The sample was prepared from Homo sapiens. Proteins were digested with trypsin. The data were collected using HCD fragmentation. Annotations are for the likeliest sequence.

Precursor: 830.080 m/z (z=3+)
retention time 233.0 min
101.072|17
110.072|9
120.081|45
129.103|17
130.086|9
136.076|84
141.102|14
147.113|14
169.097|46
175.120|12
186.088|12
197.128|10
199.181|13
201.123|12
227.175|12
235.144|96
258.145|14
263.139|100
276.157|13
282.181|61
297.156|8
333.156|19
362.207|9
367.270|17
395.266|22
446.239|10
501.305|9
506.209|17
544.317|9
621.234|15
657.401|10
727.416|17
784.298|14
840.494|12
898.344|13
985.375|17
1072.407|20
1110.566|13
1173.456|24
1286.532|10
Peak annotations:
y1: 147.113
y2: 276.157
y4: 506.209
y5: 621.234
y6: 784.298
y7: 898.344
y8: 985.375
y9: 1072.407
y10: 1173.456
y11: 1286.532
b2: 263.139
b3: 362.207
y1-H2O: 129.103
y1-NH3: 130.086
y2-H2O: 258.145
a2: 235.144
int PA-CO: 141.102
int PA: 169.097
int GQ: 186.088
int VP: 197.128
int LI-CO: 199.181
int LI: 227.175
int PAL: 282.181
int FGQ: 333.156
int PALI: 395.266
int IFGQ: 446.239
Q immonium: 101.072
F immonium: 120.081
Y immonium: 136.076
Best hit: VYVPALIFGQLLTSSNYDDDEK at M+1
Probability: 85%
PTMs: none; Formula: C113H171N25O38; Theoretical neutral mass: 2486.2217 Da; Intensity explained: 86%; Protein's organism: Homo sapiens; Residues whose order the peaks leave open: V1-Y2, P4-L11